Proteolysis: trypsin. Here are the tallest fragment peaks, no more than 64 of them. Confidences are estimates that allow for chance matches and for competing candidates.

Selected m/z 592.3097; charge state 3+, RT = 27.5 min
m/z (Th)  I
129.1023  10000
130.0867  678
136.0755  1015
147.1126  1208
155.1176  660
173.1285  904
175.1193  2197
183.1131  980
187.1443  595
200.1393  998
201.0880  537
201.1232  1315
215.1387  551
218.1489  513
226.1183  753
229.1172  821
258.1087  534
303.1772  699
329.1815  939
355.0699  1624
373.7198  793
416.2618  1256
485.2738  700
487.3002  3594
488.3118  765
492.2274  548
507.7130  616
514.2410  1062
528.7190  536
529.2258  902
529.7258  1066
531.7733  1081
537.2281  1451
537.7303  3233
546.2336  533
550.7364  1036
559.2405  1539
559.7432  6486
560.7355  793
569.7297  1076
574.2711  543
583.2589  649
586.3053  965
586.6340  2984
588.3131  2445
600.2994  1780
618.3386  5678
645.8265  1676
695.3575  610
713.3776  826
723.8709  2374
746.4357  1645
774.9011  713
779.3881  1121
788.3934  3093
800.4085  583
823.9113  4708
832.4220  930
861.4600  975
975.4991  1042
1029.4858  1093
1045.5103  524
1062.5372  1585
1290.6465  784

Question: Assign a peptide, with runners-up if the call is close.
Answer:
* KAEGVDLSNDKMALQR - 0.99

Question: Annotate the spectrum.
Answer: 175.1193 [y1] | 303.1772 [y2] | 416.2618 [y3] | 487.3002 [y4] | 618.3386 [y5] | 746.4357 [y6] | 373.7198 [y6(2+)] | 861.4600 [y7] | 975.4991 [y8] | 1062.5372 [y9] | 531.7733 [y9(2+)] | 588.3131 [y10(2+)] | 1290.6465 [y11] | 645.8265 [y11(2+)] | 695.3575 [y12(2+)] | 723.8709 [y13(2+)] | 788.3934 [y14(2+)] | 823.9113 [y15(2+)] | 200.1393 [b2] | 329.1815 [b3] | 485.2738 [b5] | 600.2994 [b6] | 713.3776 [b7] | 800.4085 [b8] | 1029.4858 [b10] | 1045.5103 [y9-NH3] | 779.3881 [y14-H2O(2+)] | 183.1131 [b2-NH3] | 586.3053 [p-H2O(3+)] | 586.6340 [p-NH3(3+)] | 173.1285 [internal LS-CO] | 201.0880 [internal AE] | 201.1232 [internal LS] | 229.1172 [internal DL] | 258.1087 [internal AEG]